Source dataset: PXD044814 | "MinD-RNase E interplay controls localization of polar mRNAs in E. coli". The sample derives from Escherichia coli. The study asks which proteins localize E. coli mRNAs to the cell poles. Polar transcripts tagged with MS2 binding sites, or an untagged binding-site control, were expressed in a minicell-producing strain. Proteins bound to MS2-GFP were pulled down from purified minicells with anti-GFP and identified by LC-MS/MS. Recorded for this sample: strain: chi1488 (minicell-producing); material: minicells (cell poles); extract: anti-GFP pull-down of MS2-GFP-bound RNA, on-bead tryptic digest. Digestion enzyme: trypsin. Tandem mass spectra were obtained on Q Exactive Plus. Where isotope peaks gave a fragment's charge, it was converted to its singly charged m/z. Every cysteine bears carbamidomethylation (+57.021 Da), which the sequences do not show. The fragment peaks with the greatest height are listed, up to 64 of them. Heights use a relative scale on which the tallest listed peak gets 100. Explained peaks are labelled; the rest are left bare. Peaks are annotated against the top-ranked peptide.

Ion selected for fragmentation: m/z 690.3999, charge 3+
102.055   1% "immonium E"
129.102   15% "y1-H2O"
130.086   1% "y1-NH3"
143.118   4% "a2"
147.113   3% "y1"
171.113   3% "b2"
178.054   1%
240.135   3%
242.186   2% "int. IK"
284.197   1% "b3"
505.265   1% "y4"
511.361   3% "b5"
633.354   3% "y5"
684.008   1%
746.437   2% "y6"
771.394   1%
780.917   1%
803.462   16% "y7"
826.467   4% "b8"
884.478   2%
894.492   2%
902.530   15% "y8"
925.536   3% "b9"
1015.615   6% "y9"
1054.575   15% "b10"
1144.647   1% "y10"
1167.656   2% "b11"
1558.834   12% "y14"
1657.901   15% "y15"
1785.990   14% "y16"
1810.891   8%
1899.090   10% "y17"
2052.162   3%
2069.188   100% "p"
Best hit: GIIKVGEEVEIVGIKETQK
Conf.: 99%
Formula: C92H161N23O30 | Calculated monoisotopic mass: 2068.1780 Da | Error: -0.0 ppm | Share of listed intensity explained: 92% | Backbone bonds with an ion: 13 of 18 | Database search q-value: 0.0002 | From protein: Elongation factor Tu (tufA, P0A6N3) | Species: Escherichia coli